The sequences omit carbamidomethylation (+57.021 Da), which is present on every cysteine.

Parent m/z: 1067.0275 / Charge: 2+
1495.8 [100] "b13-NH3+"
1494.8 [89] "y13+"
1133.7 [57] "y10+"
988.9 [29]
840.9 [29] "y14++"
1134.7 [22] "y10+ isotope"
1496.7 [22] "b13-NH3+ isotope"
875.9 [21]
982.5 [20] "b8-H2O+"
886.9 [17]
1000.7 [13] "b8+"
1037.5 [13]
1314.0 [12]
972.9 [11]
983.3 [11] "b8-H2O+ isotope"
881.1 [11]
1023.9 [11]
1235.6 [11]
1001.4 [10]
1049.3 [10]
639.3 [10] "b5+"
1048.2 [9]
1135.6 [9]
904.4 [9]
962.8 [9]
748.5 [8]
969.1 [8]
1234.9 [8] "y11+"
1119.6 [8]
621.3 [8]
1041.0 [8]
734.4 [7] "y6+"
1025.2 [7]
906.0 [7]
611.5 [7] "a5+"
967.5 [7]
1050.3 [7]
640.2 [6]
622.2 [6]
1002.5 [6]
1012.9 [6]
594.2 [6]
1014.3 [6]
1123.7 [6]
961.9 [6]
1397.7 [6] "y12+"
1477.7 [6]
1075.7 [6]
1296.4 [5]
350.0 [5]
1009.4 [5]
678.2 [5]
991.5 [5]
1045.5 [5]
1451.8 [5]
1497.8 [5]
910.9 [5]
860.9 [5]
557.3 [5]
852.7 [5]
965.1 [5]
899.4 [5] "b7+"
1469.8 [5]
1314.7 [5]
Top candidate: MGTYWPYTPSSQLLYGLR
Posterior probability: 99%
Theoretical neutral mass: 2132.0401 Da; Backbone bonds with an ion: 6 of 17; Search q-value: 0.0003; Observed mass: 2132.040 Da; Stretches of unproven order: M1-Y4, P9-Q12, L13-R18

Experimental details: Organism(s): Ceratopteris richardii. Sample details: run type: fraction series; material: frond extract; extract: native extract, size exclusion chromatography. Digestion enzyme: trypsin. Instrument | Orbitrap Fusion. Fragment masses are of low resolution, good to about 0.5 m/z.